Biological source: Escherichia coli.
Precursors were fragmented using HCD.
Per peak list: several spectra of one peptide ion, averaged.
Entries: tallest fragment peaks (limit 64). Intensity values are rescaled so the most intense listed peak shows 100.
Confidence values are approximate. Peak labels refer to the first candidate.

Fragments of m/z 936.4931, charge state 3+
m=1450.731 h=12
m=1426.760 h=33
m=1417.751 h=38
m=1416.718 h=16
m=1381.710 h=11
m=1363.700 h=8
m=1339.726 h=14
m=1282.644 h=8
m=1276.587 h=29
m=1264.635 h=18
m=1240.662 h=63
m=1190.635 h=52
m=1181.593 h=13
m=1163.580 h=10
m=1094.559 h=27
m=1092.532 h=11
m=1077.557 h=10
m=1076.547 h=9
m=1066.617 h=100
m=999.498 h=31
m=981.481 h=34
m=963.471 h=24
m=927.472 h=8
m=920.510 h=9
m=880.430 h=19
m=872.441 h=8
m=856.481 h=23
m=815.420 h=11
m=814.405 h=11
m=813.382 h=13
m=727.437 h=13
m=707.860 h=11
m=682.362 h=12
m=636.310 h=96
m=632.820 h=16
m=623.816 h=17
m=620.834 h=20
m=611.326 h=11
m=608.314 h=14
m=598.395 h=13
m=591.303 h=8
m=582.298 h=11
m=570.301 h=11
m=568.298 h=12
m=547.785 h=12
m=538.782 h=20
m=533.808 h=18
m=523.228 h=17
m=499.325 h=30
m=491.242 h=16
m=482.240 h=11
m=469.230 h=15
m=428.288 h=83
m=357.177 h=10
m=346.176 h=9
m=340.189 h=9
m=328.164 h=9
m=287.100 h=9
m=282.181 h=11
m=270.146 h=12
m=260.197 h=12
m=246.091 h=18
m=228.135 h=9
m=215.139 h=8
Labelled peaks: 260.197 [y2], 428.288 [y4], 499.325 [y5], 598.395 [y6], 727.437 [y7], 856.481 [y8], 1066.617 [y10], 533.808 [y10++], 1240.662 [y11], 620.834 [y11++], 1339.726 [y12], 1426.760 [y13], 523.228 [b6], 636.310 [b7], 880.430 [b9], 981.481 [b10], 491.242 [b10++], 1094.559 [b11], 547.785 [b11++], 1181.593 [b12], 591.303 [b12++], 1282.644 [b13], 1381.710 [b14], 963.471 [b10-H2O], 482.240 [b10-H2O++], 1076.547 [b11-H2O], 538.782 [b11-H2O++], 1163.580 [b12-H2O], 582.298 [b12-H2O++], 1264.635 [b13-H2O], 632.820 [b13-H2O++], 1363.700 [b14-H2O], 682.362 [b14-H2O++], 1450.731 [b15-H2O], 608.314 [a7], 215.139 [TL internal], 282.181 [PAI internal], 328.164 [PFT-H2O internal], 340.189 [PIE internal], 346.176 [PFT internal], 469.230 [PIEE internal], 568.298 [PIEEV internal], 1077.557 [b11-H2O isotope]
Top hit: AADAHGIPFTLSTVSVC[+71.0371]PIEEVAPAIK - 0.99
Modified residues: propionamide on C17 | Molecular formula: C126H203N31O39S | Theoretical neutral mass: 2806.4575 Da | Explained intensity: 73% | Bonds covered: 17 of 26 | Protein: L-lactate dehydrogenase (lldD, P33232) | Protein positions: 95-121 | Taxon: Escherichia coli